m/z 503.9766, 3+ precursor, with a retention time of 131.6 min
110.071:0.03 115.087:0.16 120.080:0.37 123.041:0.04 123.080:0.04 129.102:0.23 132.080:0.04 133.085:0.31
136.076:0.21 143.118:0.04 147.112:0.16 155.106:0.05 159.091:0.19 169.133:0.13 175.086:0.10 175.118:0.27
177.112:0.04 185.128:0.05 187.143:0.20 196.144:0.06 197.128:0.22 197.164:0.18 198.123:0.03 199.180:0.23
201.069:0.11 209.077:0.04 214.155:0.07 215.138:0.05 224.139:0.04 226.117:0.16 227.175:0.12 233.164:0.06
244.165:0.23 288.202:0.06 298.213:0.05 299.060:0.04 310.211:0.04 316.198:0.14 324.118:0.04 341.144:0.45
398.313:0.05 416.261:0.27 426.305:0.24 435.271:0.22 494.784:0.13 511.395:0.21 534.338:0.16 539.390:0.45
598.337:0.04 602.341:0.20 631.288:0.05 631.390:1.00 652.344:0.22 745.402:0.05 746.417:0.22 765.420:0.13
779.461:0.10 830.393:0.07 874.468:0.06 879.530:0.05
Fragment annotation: 175.118 -> y(1) +R, 435.271 -> y(3) +LF, 534.338 -> y(4) +V, 631.390 -> y(5) +P, 316.198 -> y(5)^2, 746.417 -> y(6) +D, 874.468 -> y(7) +Q, 426.305 -> b(4), 539.390 -> b(5) +I, 879.530 -> b(8) +PQD, 310.211 -> b(6)-NH3^2, 398.313 -> a(4), 511.395 -> a(5), 298.213 -> int LAI, 341.144 -> int PQD, 120.080 -> imm. F
Match: KLAIIPQDPVLFR
Estimated confidence: 0.98
Theoretical neutral mass: 1508.9079 Da; Error: +0.1 ppm; Taxon: Saccharomyces cerevisiae; Order not shown by the fragments: K1-I4, L11-F12

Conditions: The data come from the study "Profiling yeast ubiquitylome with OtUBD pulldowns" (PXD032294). The sample originates from Saccharomyces cerevisiae. Yeast grown in YPD to mid-log phase and lysed by cryogrinding with NEM. Lysate was native or urea-denatured, then pulled down with OtUBD or control resin and eluted with glycine pH 2.5. Proteins were MMTS-alkylated, trypsin-digested and analysed by LC-MS/MS on a Q Exactive. Recorded for this sample: material: whole cell lysate, affinity pulldown eluate; medium: YPD; time: mid-exponential phase. Enzyme used for proteolysis: trypsin. Source instrument: Q Exactive.